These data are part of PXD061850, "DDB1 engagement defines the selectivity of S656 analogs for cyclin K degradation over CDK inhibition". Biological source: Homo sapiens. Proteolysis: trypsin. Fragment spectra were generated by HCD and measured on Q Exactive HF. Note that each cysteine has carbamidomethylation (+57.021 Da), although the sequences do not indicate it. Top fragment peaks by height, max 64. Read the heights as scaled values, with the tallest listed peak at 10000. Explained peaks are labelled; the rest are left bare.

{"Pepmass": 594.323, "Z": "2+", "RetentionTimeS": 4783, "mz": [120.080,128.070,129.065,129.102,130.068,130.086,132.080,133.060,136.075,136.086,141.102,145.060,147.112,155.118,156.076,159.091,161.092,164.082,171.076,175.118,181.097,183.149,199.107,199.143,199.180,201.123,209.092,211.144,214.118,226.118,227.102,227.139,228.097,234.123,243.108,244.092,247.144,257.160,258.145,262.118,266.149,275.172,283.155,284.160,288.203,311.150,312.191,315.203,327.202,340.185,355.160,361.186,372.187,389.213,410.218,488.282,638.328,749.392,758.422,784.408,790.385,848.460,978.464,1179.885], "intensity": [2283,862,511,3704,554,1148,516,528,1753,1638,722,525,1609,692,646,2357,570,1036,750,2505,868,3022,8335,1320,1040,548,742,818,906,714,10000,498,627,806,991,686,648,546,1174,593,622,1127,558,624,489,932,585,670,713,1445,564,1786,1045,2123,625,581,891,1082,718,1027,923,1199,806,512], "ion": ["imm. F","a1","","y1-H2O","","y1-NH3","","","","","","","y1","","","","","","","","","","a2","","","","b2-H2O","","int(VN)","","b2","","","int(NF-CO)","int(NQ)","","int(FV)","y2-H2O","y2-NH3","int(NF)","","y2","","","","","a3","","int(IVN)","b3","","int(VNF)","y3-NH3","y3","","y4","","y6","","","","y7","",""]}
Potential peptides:
#1 [Delta:H(2)C(2)]-EAIVNFVNQK (fairly confident)
Organism: Homo sapiens | Measured neutral mass: 1186.631 Da